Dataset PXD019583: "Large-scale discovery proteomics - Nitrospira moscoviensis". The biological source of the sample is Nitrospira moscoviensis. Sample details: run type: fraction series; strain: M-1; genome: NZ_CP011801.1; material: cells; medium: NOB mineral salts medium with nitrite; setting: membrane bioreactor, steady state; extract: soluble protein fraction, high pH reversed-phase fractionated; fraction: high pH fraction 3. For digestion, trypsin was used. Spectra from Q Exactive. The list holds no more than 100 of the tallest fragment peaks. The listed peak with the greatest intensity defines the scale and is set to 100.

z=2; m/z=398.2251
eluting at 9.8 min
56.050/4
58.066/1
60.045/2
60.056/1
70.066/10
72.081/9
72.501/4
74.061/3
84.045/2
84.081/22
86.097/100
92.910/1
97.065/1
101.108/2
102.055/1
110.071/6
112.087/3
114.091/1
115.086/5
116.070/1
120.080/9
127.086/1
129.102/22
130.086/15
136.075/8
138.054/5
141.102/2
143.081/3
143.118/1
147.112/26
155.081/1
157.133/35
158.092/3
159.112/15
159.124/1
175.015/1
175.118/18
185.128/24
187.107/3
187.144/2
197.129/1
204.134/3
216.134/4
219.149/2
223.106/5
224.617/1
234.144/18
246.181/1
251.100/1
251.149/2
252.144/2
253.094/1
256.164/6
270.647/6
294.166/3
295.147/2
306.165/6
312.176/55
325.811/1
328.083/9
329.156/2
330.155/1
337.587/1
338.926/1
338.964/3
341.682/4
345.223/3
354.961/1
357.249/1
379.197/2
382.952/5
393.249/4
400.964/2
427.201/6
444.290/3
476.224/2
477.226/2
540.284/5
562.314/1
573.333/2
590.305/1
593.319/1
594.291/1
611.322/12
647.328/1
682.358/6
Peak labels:
- y1 +R, 175.12
- y2 +H, 312.18
- y3 +D, 427.20
- y4 +L, 540.28
- y4(2+), 270.65
- y5 +A, 611.32
- y5(2+), 306.17
- y6 +A, 682.36
- y6(2+), 341.68
- b2 +LA, 185.13
- b3 +A, 256.16
- y1-17, 158.09
- y2-18, 294.17
- y2-17, 295.15
- y5-17, 594.29
- a2, 157.13
- int. AA-28, 115.09
- int. AA, 143.08
- int. DH, 253.09
- imm L/I, 86.10
- imm H, 110.07
- imm R-17, 112.09
Possible peptides: {"LAALDHR": "99%"}
PTMs: none | Molecular formula: C34H58N12O10 | Theoretical neutral mass: 794.4399 Da | Bond coverage: 6 of 6 | Neutral mass: 794.436 Da | Residues the ladder does not order: none